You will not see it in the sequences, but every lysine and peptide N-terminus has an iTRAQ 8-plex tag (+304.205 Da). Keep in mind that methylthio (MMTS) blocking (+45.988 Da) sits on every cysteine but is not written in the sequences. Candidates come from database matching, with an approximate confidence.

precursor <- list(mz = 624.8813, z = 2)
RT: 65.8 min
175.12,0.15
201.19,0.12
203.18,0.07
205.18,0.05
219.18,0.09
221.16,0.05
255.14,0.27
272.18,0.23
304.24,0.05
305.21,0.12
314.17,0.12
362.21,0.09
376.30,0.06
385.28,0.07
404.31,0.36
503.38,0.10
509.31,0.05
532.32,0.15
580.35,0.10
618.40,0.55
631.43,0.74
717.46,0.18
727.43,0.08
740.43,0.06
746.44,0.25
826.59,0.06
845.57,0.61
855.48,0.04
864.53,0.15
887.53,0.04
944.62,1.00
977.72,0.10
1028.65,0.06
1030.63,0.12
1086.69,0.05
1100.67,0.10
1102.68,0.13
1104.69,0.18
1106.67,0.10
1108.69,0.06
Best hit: VVDVFIPR - 0.99
Chemical formula: C52[13C]7H97N14[15N]O14 | Error: -5.1 ppm | Share of listed intensity explained: 57% | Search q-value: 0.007
Assignments: 175.12 y1, 272.18 y2, 385.28 y3, 532.32 y4, 631.43 y5, 746.44 y6, 845.57 y7, 404.31 b1, 503.38 b2, 618.40 b3, 717.46 b4, 864.53 b5, 977.72 b6, 255.14 y2-NH3, 376.30 a1

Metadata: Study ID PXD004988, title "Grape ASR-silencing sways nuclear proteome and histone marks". The sample originates from Vitis vinifera. The sample: strain: 41B embryogenic cell line; material: nuclei of embryogenic suspension cells; medium: half-strength MS medium with glycerol, maltose and naphthoxyacetic acid; extract: NaCl fraction (nucleosolic proteins); itraq mix: wild type (4 channels) and VvMSA-RNAi (4 channels). The sample was digested using trypsin. The mass spectrometer used for acquisition was LTQ Orbitrap Velos. Fragment tolerance: 0.5 m/z.